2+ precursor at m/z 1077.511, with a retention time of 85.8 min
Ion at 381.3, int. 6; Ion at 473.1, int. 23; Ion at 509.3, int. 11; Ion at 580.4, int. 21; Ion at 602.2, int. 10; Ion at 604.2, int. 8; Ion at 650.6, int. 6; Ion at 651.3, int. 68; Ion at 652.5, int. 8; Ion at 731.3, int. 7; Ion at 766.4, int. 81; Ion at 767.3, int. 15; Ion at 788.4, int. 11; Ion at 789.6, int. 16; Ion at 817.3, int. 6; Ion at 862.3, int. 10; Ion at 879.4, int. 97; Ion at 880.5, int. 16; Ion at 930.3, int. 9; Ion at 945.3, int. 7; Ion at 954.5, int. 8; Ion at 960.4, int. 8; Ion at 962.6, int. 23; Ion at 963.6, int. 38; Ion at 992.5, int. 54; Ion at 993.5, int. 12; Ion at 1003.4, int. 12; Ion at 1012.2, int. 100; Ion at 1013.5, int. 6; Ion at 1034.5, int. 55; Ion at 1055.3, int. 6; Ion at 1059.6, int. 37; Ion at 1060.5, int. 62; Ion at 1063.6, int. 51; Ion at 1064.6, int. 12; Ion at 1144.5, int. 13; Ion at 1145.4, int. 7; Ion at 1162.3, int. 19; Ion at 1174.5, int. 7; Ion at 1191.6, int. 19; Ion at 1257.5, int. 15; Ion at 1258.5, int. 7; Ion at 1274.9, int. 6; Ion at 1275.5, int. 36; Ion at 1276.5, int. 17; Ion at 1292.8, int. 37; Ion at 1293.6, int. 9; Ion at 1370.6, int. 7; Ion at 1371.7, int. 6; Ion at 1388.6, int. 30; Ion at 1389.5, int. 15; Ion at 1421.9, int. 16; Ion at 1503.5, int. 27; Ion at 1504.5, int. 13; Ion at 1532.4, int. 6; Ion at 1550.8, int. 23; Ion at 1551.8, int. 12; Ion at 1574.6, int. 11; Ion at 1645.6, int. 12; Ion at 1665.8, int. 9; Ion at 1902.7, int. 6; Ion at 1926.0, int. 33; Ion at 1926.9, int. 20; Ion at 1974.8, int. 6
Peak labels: 381.3 [y3] | 509.3 [y4] | 580.4 [y5] | 651.3 [y6] | 766.4 [y7] | 879.4 [y8] | 992.5 [y9] | 1063.6 [y10] | 1191.6 [y11] | 1292.8 [y12] | 1421.9 [y13] | 1550.8 [y14] | 1665.8 [y15] | 1926.0 [y17] | 963.6 [y17(2+)] | 1012.2 [y18(2+)] | 604.2 [b5] | 862.3 [b7] | 1162.3 [b10] | 1275.5 [b11] | 1388.6 [b12] | 1503.5 [b13] | 1574.6 [b14] | 1645.6 [b15] | 1902.7 [b17] | 1174.5 [y11-NH3] | 1274.9 [y12-H2O] | 954.5 [y17-H2O(2+)] | 945.3 [b8-H2O] | 1144.5 [b10-H2O] | 1257.5 [b11-H2O] | 1370.6 [b12-H2O] | 652.5 [y6 13C] | 767.3 [y7 13C] | 880.5 [y8 13C] | 993.5 [y9 13C] | 1064.6 [y10 13C] | 1276.5 [b11 13C] | 1293.6 [y12 13C] | 1389.5 [b12 13C] | 1504.5 [b13 13C] | 1551.8 [y14 13C] | 1926.9 [y17 13C]
Putative peptide: MPPYDEETQAIIDAAQEAR[+6.0201] 99%
Modified residues: a heavy SILAC label on R19; Elemental formula: C85[13C]6H142N24O34S; Calculated monoisotopic mass: 2153.0042 Da; Matched intensity: 76%; Bonds covered: 16 of 18; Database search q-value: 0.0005; Protein's organism: Mus musculus; Precursor neutral mass: 2153.007 Da

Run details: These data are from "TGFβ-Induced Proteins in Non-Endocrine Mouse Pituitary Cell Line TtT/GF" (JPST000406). Sample: Mus musculus. Conditions of this sample: strain: TtT/GF; material: cultured cells; silac mix: vehicle (light) and SB431542 TGFβ receptor I inhibitor (heavy); fraction: fraction 1. Proteins were cut into peptides with trypsin. Measured on LTQ Orbitrap. Low-resolution MS/MS; allow 0.5 m/z on fragment masses.